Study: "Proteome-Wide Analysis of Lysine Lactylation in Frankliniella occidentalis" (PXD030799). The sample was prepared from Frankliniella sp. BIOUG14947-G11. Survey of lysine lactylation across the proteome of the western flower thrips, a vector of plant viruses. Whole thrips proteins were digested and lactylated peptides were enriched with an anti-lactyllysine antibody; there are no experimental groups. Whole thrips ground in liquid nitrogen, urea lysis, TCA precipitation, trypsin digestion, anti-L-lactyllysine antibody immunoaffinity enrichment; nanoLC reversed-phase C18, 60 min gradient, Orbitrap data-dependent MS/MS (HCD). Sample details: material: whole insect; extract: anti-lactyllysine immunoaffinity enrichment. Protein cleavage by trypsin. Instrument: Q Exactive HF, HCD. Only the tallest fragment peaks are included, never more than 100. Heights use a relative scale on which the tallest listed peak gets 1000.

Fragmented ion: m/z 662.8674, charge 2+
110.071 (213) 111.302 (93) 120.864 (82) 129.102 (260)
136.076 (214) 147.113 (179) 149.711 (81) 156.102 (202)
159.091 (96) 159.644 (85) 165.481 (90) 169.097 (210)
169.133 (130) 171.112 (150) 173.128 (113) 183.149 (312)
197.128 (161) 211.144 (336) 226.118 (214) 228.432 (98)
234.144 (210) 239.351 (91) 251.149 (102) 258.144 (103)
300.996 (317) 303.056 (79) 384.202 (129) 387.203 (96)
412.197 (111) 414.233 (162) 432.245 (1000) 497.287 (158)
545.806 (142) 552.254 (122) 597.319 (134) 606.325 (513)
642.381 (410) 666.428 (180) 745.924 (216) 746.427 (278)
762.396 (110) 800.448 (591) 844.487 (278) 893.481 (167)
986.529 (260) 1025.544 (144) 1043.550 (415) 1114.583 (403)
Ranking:
#1 LPAGWGTPIPTSK: 99%
Error: +1.2 ppm
Matched intensity: 61%
From protein: Vitellogenin-1 (LOC113202497, A0A6J1RUH2)
Position in protein: 82-94
Observed mass: 1323.720 Da
What each peak is: 129.102 [y(1)-H2O], 147.113 [y(1)], 159.091 [immonium W], 169.097 [int(PA)], 183.149 [a(2)], 211.144 [b(2)], 226.118 [int(PAG)], 234.144 [y(2)], 412.197 [int(PAGW)], 414.233 [y(4)-H2O], 432.245 [y(4)], 597.319 [y(12)-H2O^2+], 606.325 [y(12)^2+], 642.381 [y(6)], 762.396 [b(8)-H2O], 800.448 [y(8)], 893.481 [b(9)], 986.529 [y(9)], 1025.544 [y(10)-H2O], 1043.550 [y(10)], 1114.583 [y(11)]